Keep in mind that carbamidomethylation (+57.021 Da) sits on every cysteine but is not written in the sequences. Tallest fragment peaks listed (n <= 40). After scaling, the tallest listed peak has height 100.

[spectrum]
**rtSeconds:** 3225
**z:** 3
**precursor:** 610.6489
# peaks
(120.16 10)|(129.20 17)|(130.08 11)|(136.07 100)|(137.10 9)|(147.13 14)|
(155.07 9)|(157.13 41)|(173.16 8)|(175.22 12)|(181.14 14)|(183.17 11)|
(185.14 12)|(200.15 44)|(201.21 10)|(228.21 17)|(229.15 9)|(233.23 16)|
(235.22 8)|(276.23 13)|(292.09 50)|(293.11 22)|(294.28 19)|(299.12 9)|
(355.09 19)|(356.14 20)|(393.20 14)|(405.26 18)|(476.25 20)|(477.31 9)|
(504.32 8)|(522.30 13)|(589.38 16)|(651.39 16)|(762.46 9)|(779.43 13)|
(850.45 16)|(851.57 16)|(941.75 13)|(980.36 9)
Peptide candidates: not identified
Measured neutral mass: 1828.925 Da

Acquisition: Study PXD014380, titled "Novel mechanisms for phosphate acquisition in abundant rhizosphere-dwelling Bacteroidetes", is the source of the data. Species: Flavobacterium sp. 316. The peptides result from digestion with trypsin. Spectra from Orbitrap Fusion ETD. Fragments were measured at unit resolution, so match them within 0.5 m/z.